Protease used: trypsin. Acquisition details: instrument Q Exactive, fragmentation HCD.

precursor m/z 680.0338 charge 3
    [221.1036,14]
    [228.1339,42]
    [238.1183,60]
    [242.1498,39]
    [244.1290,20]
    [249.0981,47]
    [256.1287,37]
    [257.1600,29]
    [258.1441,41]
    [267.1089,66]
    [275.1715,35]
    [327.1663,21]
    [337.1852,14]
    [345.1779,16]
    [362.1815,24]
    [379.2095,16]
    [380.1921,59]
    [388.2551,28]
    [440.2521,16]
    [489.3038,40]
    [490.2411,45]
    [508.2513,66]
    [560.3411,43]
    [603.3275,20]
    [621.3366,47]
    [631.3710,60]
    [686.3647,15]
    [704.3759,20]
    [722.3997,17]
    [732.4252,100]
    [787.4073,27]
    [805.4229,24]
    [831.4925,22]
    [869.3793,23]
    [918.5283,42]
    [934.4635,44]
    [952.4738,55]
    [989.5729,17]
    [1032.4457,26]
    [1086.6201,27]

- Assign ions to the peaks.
  275.1715 [y2+], 388.2551 [y3+], 489.3038 [y4+], 560.3411 [y5+], 732.4252 [y7+], 831.4925 [y8+], 918.5283 [y9+], 1086.6201 [y11+], 267.1089 [b2+], 380.1921 [b3+], 508.2513 [b4+], 621.3366 [b5+], 952.4738 [b8+], 257.1600 [y2-H2O+], 258.1441 [y2-NH3+], 249.0981 [b2-H2O+], 362.1815 [b3-H2O+], 490.2411 [b4-H2O+], 603.3275 [b5-H2O+], 704.3759 [b6-H2O+], 805.4229 [b7-H2O+], 934.4635 [b8-H2O+], 238.1183 [internal PAS-H2O], 242.1498 [internal LQ], 244.1290 [internal TAA], 256.1287 [internal PAS], 345.1779 [internal TAAT], 379.2095 [internal HLQ]

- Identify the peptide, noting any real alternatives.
  EHLQLTTEPASVTAATLQK
How sure: confident, 99%

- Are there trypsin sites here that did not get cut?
  None were missed.

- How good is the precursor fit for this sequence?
  The calculated m/z comes out at 680.0320, for an error of +2.6 ppm.

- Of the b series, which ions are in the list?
  b2, b3, b4, b5 and b8.